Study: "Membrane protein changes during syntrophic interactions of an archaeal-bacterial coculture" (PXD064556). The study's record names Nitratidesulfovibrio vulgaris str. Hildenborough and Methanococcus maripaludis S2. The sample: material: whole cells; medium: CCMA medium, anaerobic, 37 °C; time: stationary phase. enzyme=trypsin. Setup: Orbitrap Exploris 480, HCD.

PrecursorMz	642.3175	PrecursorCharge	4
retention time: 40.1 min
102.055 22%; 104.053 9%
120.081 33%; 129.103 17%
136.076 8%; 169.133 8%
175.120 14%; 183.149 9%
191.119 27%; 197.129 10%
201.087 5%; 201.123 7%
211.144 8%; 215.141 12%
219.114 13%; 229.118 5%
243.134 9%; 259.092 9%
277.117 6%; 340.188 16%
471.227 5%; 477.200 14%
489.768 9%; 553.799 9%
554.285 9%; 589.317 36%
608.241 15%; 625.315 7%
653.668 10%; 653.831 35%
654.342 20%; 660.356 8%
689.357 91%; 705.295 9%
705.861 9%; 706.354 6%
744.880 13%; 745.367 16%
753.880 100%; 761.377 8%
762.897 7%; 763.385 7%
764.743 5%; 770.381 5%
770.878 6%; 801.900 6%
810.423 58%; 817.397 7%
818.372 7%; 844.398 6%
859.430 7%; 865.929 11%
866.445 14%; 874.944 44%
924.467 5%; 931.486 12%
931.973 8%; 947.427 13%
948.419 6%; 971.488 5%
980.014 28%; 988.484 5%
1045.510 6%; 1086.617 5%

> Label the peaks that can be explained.
y_1 +R at 175.120; y_7++ at 489.768; y_8++ +Q at 553.799; y_9++ +A at 589.317; y_11++ +AE at 689.357; y_12++ +E at 753.880; y_13++ +I at 810.423; y_14++ +E at 874.944; y_15++ +L at 931.486; y_16++ +P at 980.014; b_2 +AF at 219.114; b_4 +EE at 477.200; b_5 +M at 608.241; b_6 +P at 705.295; b_7 +L at 818.372; b_8 +E at 947.427; y_12-H2O++ at 744.880; y_12-NH3++ at 745.367; a_2 at 191.119; internal PL-CO at 183.149; internal EA at 201.087; internal TV at 201.123; internal PL at 211.144; internal LE-CO at 215.141; internal LE at 243.134; internal EE at 259.092; internal FE at 277.117; internal PLE at 340.188; internal EMPL at 471.227; imm E at 102.055; imm M at 104.053; imm F at 120.081; imm Y at 136.076

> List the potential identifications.
AFEEMPLEIEAEAQTVYFHRR
Confidence: high, 99%
Alternative assignments: none in contention